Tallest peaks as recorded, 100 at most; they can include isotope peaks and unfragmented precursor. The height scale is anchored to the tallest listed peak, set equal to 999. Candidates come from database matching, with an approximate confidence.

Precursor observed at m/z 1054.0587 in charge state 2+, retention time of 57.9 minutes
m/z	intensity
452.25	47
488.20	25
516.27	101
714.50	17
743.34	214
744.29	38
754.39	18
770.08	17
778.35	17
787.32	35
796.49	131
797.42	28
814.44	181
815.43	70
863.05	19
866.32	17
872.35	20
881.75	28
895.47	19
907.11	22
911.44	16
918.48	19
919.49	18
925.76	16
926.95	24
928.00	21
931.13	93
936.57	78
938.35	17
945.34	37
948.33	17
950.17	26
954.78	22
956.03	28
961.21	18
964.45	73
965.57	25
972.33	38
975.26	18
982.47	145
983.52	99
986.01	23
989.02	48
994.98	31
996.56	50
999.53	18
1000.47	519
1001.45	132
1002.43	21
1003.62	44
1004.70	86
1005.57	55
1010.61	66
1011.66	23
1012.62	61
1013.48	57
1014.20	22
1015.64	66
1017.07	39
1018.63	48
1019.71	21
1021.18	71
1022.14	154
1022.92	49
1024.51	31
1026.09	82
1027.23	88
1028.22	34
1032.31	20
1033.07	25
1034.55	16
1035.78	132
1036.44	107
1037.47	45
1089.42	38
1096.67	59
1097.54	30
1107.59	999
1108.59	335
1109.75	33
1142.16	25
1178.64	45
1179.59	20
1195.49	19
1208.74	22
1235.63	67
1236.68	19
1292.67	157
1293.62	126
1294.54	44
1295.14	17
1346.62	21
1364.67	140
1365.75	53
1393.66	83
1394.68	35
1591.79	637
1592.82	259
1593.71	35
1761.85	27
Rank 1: VM(+15.99)VGLPTTGGAPPVAPVEEAAK - 99%
Precursor mass error: -0.1 ppm
Intensity explained: 65%
Bond coverage: 12 of 21
Fragment assignments: [(743.34, "y7"), (814.44, "y8"), (1010.61, "y10"), (1107.59, "y11"), (1178.64, "y12"), (1235.63, "y13"), (1292.67, "y14"), (1393.66, "y15"), (1591.79, "y17"), (796.49, "y17^2"), (1761.85, "y19"), (931.13, "y20^2"), (1004.70, "y21^2"), (516.27, "b5"), (815.43, "b8"), (1000.47, "b11"), (1097.54, "b12"), (1364.67, "b15"), (911.44, "b10-H2O"), (982.47, "b11-H2O"), (1346.62, "b15-H2O"), (488.20, "a5"), (744.29, "y7 M+1"), (983.52, "b11-H2O M+1"), (1001.45, "b11 M+1"), (1011.66, "y10 M+1"), (1108.59, "y11 M+1"), (1179.59, "y12 M+1"), (1236.68, "y13 M+1"), (1365.75, "b15 M+1"), (1394.68, "y15 M+1"), (1592.82, "y17 M+1")]

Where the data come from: The peptides result from digestion with trypsin. Precursor fragmentation: CID. Fragment tolerance: 0.5 m/z.